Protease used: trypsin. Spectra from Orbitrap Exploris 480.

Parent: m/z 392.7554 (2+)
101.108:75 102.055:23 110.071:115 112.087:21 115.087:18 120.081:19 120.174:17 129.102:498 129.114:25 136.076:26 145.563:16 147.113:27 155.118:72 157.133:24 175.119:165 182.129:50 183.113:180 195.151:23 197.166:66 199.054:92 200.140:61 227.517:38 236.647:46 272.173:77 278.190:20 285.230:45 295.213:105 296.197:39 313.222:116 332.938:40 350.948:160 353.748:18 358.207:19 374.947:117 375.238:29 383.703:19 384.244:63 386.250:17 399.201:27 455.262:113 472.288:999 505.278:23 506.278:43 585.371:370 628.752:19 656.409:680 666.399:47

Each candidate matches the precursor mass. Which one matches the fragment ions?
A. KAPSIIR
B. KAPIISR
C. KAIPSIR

Answer: C
Matches (b and y ions) = 4 for A, 5 for B and 8 for C.

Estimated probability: 99%
Assigned peaks: 472.288 y4+, 656.409 y6+, 585.371 y5+, 183.113 b2-NH3+, 175.119 y1+, 313.222 b3+, 455.262 y4-NH3+, 295.213 b3-H2O+, 101.108 a1+, 384.244 precursor-NH3++, 200.140 b2+, 182.129 b2-H2O+, 236.647 y4++, 285.230 a3+, 296.197 b3-NH3+, 375.238 y3+, 129.114 immonium R, 112.087 immonium R-NH3, 358.207 y3-NH3+